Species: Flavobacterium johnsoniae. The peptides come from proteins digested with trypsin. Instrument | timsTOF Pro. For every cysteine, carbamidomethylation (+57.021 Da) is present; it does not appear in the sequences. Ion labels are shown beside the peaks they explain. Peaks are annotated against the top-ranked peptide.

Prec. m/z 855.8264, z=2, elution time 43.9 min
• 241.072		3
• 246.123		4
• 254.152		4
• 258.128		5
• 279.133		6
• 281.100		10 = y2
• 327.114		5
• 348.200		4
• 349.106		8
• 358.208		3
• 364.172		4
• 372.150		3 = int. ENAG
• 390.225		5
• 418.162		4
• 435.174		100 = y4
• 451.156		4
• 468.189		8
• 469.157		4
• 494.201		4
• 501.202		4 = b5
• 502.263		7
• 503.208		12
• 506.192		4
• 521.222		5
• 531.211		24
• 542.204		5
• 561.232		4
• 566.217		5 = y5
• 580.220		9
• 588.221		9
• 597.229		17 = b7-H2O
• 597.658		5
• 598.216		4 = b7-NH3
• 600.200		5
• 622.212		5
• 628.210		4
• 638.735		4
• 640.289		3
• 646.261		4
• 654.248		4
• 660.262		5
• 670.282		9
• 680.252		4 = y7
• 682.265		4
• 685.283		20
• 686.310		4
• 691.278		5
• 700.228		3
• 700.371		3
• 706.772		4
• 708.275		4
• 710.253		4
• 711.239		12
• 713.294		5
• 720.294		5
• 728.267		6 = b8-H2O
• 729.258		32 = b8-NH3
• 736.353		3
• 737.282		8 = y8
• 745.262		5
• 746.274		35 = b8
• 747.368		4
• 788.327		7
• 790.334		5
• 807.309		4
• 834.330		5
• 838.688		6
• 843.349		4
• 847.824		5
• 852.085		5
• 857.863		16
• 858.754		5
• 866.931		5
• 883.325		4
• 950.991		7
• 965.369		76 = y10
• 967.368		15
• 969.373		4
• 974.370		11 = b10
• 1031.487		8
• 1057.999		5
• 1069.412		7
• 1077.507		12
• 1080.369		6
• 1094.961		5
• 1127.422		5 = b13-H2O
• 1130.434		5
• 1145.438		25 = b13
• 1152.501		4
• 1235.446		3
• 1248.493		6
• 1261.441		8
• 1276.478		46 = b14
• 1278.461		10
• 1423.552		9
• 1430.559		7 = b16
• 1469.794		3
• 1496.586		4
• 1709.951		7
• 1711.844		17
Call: EENAGGGMPMGGGMPGMM
Certainty: 90%
Other contenders: none
Modified residues: none | Molecular formula: C66H107N19O24S5 | Precursor mass error: +2.5 ppm | Explained intensity: 44% | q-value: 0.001 | Source protein: Chaperonin GroEL (groEL, A5FIV1) | Taxon: Flavobacterium johnsoniae | Observed mass: 1709.638 Da